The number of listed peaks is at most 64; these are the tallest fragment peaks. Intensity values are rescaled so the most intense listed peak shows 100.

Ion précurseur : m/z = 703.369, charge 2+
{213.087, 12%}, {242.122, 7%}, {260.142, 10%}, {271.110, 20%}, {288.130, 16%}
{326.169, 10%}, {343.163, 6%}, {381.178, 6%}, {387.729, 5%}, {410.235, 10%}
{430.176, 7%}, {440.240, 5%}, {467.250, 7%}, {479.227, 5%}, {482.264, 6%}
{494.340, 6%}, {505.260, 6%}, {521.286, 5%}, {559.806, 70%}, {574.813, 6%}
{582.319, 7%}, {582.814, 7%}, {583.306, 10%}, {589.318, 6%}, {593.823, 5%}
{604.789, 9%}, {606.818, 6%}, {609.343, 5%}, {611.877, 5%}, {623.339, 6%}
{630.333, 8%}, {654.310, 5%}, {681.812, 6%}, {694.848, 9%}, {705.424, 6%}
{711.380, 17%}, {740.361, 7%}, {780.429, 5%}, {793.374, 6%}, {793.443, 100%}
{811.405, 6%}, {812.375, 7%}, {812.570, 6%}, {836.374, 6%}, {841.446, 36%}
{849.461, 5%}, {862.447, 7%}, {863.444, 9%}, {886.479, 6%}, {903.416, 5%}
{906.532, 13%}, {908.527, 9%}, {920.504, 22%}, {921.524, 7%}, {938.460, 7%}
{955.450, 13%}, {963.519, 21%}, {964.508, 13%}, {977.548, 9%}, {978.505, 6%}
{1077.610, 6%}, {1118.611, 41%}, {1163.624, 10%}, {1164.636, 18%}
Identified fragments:
583.306  y5
793.443  y7 +PL
906.532  y8 +I
1118.611  y10 +PD
559.806  y10++
288.130  b2 +WT
260.142  a2
694.848  prec-NH3++
326.169  int. PDI
623.339  int. PDIPLS
Candidates:
#1 WTPDIPLSSYVK	70%
#2 something else	30%
Observed mass: 1404.723 Da

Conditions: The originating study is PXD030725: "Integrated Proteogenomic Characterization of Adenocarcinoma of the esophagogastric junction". Taxonomy: Homo sapiens. Experimental condition: material: esophagogastric junction tissue. Protease for the digest: trypsin. Instrument of acquisition: autoflex.